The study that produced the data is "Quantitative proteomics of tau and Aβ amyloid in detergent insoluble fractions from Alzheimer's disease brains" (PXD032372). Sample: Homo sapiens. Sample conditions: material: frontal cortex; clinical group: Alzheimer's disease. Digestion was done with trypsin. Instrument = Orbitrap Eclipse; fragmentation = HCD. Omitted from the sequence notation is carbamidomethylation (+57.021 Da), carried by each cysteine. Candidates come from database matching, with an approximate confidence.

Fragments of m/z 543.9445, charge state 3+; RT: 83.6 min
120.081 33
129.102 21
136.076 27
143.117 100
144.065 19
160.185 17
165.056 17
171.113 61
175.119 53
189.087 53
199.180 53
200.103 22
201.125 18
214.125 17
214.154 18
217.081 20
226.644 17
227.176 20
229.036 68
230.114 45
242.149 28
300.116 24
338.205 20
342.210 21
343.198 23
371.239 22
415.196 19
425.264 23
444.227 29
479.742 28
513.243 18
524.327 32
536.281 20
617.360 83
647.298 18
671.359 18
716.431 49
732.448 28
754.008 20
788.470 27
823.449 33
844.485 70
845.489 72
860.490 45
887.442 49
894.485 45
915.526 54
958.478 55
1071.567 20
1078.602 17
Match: DTTQLLASEM[Oxidation]VHLR
How sure: firm, 99%
Elemental formula: C68H116N20O24S | Calculated mass: 1628.8192 Da | Explained intensity: 29% | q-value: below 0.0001 | Source protein: Calmodulin-regulated spectrin-associated protein 2 (CAMSAP2, Q08AD1)
Fragment ions: {"175.119": "y1", "189.087": "a2", "217.081": "b2", "300.116": "b3-H2O", "343.198": "int TQL", "425.264": "y3", "444.227": "y7^2", "479.742": "y8^2", "524.327": "y4", "536.281": "y9^2", "671.359": "y5", "887.442": "y7", "894.485": "y8-CH4SO", "958.478": "y8", "1071.567": "y9"}
Probable second peptide in the scan: GLAGAVSELLR (2+), giving b2 171.113, b3 242.149, y5 617.360, y6 716.431, y8 844.485, y9 915.526